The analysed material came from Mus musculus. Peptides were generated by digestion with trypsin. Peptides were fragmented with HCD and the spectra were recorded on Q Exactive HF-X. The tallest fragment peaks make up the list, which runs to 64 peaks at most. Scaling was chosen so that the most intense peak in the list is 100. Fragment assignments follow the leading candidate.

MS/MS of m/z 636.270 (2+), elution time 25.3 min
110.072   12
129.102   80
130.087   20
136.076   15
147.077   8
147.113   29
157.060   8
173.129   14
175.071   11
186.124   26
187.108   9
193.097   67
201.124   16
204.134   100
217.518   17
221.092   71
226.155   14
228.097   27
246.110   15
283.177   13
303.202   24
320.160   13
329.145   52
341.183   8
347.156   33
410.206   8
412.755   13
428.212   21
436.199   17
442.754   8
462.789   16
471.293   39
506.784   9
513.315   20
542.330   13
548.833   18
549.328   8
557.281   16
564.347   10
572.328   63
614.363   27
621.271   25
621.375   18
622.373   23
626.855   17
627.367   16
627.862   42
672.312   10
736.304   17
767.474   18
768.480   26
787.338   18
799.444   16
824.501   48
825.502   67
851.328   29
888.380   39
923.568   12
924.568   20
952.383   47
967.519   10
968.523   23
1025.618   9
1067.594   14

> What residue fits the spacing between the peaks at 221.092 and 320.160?
A residue mass of 99.068, that of valine (V), matches the observed gap of 99.068.

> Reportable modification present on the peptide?
The answer is yes: oxidation on M10.

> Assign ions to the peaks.
m/z 436.20: y4
m/z 621.27: y6
m/z 736.30: y7
m/z 851.33: y8
m/z 952.38: y9
m/z 221.09: b2
m/z 320.16: b3
m/z 557.28: y6-CH4SO
m/z 787.34: y8-CH4SO
m/z 888.38: y9-CH4SO
m/z 193.10: a2
m/z 136.08: imm Y

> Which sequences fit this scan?
GYVTDDGQGM[+15.9949]GR (99%)
Likely also present: SSATVGPKAPAVGK (2+, m/z 635.36): y1 147.11, b2 175.07, y2 204.13, b3 246.11, y3 303.20, b4 347.16, y5 471.29, y6 542.33, y8 767.47, y9 824.50, y10 923.57, b11 967.52